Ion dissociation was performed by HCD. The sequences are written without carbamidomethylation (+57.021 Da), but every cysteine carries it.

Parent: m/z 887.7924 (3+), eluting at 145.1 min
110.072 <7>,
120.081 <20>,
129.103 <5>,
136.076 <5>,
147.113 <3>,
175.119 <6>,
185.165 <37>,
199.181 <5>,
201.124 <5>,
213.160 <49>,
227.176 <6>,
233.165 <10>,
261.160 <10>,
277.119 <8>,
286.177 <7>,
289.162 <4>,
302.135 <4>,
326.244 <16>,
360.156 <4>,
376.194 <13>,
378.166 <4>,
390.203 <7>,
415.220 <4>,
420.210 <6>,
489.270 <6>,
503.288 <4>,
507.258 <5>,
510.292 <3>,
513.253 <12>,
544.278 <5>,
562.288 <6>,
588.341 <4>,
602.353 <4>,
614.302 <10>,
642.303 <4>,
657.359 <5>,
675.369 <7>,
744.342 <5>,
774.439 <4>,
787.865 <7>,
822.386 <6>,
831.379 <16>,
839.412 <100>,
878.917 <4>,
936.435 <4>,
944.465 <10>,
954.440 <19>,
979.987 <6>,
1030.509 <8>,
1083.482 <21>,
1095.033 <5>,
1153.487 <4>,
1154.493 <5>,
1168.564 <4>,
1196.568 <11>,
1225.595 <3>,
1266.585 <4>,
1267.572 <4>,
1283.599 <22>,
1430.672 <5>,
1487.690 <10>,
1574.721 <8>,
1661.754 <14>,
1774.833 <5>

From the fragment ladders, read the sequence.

Neutral precursor mass: 2660.355 Da, from m/z 887.7924 at charge 3+.

y ladder, read from the C-terminal end, beginning with water plus a proton (19.018):
y1 175.119: +156.101 = R
y2 289.162: +114.043 = N
y3 376.194: +87.032 = S
y4 513.253: +137.059 = H
y5 614.302: +101.049 = T
y7 839.412: +225.110 = possibly P + Q
y8 954.440: +115.028 = D
y9 1083.482: +129.042 = E
y10 1196.568: +113.086 = L/I
y11 1283.599: +87.031 = S
y12 1430.672: +147.073 = F
y13 1487.690: +57.018 = G
y14 1574.721: +87.031 = S
y15 1661.754: +87.033 = S
y16 1774.833: +113.079 = L/I
Subtract the last y ion from the whole peptide (MH+): 886.53 = residues not identified by this step

We read the b series from the N-terminus, starting from a proton (1.007):
b2 213.160: +212.153 = possibly L/I + V
b3 326.244: +113.084 = L/I
b5 602.353: +276.109 = possibly E + F
b7 774.439: +172.086 = possibly A + T

Between the cleavages of b 774.439 and y 1774.833, by the precursor mass: 113.10 = L/I

Partial sequence: <gap 212.153>L<gap 276.109><gap 172.086>LLSSGFSLED<gap 225.110>THSNR. L is written for L/I.

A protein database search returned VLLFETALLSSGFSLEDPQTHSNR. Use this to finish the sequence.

VL weighs 212.152, for the gap of 212.153.
FE weighs 276.111, for the gap of 276.109.
TA weighs 172.085, for the gap of 172.086.
PQ weighs 225.111, for the gap of 225.110.
Its calculated mass is 2660.345 Da, and the precursor gives 2660.355.

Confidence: 0.99
Matched peaks:
* 175.119 = y1
* 289.162 = y2
* 376.194 = y3
* 513.253 = y4
* 614.302 = y5
* 839.412 = y7
* 420.210 = y7++
* 954.440 = y8
* 1083.482 = y9
* 1196.568 = y10
* 1283.599 = y11
* 642.303 = y11++
* 1430.672 = y12
* 1487.690 = y13
* 744.342 = y13++
* 1574.721 = y14
* 787.865 = y14++
* 1661.754 = y15
* 831.379 = y15++
* 1774.833 = y16
* 944.465 = y17++
* 979.987 = y18++
* 1030.509 = y19++
* 1095.033 = y20++
* 1168.564 = y21++
* 213.160 = b2
* 326.244 = b3
* 602.353 = b5
* 774.439 = b7
* 822.386 = y7-NH3
* 936.435 = y8-H2O
* 878.917 = y16-H2O++
* 185.165 = a2
* 199.181 = internal LL-CO
* 201.124 = internal LS
* 227.176 = internal LL
* 233.165 = internal LF-CO
* 261.160 = internal LF
* 277.119 = internal FE
* 286.177 = internal TAL
* 302.135 = internal ETA
* 360.156 = internal FET-H2O
* 378.166 = internal FET
* 390.203 = internal LFE
* 415.220 = internal ETAL
* 503.288 = internal LLFE
* 110.072 = Imm-H
* 120.081 = Imm-F